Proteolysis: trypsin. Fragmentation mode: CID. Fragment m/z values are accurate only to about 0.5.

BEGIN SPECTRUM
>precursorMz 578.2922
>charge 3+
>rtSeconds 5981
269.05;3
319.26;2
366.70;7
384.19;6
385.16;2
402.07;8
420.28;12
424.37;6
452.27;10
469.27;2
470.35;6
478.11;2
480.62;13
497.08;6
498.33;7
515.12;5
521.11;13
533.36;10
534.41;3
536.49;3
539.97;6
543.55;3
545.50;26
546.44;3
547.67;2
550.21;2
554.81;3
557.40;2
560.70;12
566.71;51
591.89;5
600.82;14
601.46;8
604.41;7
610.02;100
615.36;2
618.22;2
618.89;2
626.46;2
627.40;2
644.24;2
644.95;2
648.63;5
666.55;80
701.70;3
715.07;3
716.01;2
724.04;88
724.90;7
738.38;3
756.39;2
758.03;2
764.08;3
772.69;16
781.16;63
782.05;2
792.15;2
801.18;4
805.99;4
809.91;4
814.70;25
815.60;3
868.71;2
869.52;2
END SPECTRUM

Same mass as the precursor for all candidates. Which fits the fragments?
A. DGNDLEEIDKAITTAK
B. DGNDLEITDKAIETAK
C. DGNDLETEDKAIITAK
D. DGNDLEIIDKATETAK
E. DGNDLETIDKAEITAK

Option A.

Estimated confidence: very strong, 99%
Fragment assignments: 610.02 (y11^2); 724.04 (y13^2); 666.55 (y12^2); 781.16 (y14^2); 545.50 (y10^2); 600.82 (b11^2 or y11-18^2); 480.62 (y9^2); 521.11 (y14^3); 420.28 (y4); 533.36 (y5); 402.07 (b4); 604.41 (y6); 424.37 (y8^2); 384.19 (b4-18); 534.41 (y5 iso1)